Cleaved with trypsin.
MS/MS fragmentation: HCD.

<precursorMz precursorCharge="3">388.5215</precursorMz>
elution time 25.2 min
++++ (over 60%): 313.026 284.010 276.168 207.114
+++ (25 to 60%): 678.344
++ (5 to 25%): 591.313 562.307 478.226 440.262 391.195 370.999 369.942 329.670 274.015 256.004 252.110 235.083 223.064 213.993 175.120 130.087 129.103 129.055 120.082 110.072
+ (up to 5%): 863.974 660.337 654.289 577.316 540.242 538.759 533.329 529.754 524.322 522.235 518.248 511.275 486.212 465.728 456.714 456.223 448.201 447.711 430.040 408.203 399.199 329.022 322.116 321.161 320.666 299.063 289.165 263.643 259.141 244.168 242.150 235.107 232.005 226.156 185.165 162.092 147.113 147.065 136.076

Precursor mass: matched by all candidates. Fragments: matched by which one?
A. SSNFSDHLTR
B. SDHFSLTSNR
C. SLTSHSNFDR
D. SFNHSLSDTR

D, namely SFNHSLSDTR. Matched b and y ions stand at 3 for A, 3 for B, 2 for C and 10 for D.

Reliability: 99%
Labelled peaks:
  110.07 immonium H
  120.08 immonium F
  175.12 y1
  207.11 a2
  235.11 b2
  252.11 internal NH
  259.14 y2-NH3
  276.17 y2
  321.16 a3
  391.20 y3
  399.20 y7-H2O++
  408.20 y7++
  456.22 y8-H2O++
  456.71 y8-NH3++
  478.23 y4
  486.21 b4
  529.75 y9-H2O++
  538.76 y9++
  591.31 y5
  660.34 y6-H2O
  678.34 y6